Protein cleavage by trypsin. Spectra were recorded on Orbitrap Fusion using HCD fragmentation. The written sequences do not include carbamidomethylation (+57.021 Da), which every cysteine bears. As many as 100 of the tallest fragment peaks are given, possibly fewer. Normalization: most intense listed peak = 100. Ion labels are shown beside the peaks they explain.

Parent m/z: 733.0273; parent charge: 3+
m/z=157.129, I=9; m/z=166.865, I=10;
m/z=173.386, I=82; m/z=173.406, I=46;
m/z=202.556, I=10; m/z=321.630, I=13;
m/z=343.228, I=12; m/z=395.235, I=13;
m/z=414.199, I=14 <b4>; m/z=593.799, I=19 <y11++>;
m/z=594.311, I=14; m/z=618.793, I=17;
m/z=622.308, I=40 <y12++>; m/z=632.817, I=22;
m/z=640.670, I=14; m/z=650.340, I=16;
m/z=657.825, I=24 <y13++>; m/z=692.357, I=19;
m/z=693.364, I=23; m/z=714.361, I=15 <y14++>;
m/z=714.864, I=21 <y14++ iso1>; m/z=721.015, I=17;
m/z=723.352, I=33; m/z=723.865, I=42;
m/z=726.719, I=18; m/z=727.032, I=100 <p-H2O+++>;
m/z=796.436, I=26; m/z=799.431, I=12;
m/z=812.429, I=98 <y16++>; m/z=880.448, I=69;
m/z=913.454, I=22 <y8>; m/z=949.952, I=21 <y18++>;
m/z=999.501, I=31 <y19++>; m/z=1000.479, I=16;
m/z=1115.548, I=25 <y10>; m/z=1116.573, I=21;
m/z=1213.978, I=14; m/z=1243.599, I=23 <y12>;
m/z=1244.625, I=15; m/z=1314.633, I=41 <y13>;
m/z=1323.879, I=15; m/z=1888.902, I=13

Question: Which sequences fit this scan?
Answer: QAVDCPVLAGATTNDTAHSLR (99%)

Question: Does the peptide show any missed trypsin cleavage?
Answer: It has none.